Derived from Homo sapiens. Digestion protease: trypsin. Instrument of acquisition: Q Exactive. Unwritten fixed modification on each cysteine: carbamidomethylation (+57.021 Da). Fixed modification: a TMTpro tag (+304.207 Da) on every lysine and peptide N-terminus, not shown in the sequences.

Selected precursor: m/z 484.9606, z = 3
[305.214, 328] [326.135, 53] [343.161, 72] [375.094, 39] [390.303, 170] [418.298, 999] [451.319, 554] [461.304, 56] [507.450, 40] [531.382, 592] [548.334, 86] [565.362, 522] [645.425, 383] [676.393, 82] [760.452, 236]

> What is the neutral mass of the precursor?
It is 1451.860 Da, since (m/z − 1.00728) × 3 gives that value.

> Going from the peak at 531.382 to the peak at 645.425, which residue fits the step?
Here the gap is 114.043, a match for asparagine (N) with its residue mass of 114.043.

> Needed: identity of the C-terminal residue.
Lysine (K).

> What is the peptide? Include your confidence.
ILNDQNK, high, 99%

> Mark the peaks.
418.298 → b1
531.382 → b2
451.319 → y1
565.362 → y2
645.425 → b3
305.214 → whole tag
760.452 → b4
390.303 → a1
548.334 → y2-NH3
676.393 → y3-NH3
343.161 → LND internal

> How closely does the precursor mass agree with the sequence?
The deviation from the calculated m/z of 484.9604 is +0.4 ppm.

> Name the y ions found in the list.
y1 and y2.

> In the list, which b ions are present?
b1, b2, b3 and b4.

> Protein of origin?
Kinectin (KTN1, Q86UP2), residues 702 to 708.